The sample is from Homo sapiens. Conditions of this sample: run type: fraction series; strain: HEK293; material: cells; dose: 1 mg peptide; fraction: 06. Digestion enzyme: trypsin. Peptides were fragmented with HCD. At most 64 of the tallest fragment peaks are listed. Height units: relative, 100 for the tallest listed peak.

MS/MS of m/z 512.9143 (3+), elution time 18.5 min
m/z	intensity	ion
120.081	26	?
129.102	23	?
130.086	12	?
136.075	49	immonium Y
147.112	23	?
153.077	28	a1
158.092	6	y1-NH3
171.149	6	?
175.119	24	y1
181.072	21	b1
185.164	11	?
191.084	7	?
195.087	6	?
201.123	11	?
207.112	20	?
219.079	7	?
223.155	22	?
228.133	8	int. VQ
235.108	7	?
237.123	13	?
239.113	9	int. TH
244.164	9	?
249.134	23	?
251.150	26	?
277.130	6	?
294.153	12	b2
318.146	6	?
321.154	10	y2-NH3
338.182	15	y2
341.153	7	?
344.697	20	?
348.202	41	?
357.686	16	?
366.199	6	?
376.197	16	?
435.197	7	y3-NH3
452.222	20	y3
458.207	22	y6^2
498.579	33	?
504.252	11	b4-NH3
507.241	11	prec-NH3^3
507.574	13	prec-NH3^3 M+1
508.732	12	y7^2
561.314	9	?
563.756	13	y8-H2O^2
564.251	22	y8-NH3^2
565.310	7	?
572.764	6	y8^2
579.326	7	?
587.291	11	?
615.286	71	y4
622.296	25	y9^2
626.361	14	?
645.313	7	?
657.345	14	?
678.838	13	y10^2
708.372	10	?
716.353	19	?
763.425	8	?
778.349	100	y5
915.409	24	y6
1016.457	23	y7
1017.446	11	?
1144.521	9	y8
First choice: [Carbamyl]-HLVQTHYYNYR, 0.99
Chemical formula: C70H97N21O19
Calculated mass: 1535.7270 Da
Error: -3.8 ppm
From protein: Ribonuclease P protein subunit p40 (RPP40, O75818)
Taxon: Homo sapiens
Order not shown by the fragments: none